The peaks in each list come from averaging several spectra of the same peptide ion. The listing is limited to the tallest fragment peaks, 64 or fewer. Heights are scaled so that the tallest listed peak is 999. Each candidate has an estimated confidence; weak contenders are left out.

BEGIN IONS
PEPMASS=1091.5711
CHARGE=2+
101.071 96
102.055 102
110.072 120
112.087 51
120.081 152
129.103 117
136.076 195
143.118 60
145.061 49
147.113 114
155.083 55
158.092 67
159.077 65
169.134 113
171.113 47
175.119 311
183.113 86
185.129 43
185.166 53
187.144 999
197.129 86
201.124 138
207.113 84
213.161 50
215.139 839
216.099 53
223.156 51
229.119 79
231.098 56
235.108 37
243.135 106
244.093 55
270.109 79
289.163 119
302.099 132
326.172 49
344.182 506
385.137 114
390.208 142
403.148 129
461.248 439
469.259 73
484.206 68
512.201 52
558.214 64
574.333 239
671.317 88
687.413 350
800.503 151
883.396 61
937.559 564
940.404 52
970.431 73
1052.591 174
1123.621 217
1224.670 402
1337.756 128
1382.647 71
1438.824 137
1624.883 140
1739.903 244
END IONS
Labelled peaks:
ion	m/z
y_1	175.119
y_3	289.163
y_4	390.208
y_5	461.248
y_6	574.333
y_7	687.413
y_8	800.503
y_9	937.559
y_10	1052.591
y_11	1123.621
y_12	1224.670
y_13	1337.756
y_14	1438.824
y_16	1624.883
y_17	1739.903
b_2	215.139
b_3	344.182
b_13	1382.647
y_1-NH3	158.092
b_2-H2O	197.129
b_3-H2O	326.172
a_2	187.144
int TG	159.077
int IA	185.129
int EV-CO	201.124
int TGG	216.099
int EV	229.119
int ET	231.098
int IE	243.135
int N[+0.9840]GE	302.099
int N[+0.9840]GET	403.148
imm. E	102.055
imm. H	110.072
imm. R-NH3	112.087
Peptide candidates:
- TIEVN[+0.9840]GETITADHILIATGGR - 0.50
- TLEVN[+0.9840]GETITADHILIATGGR - 0.50

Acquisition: The sample derives from Escherichia coli. The method of fragmentation was HCD.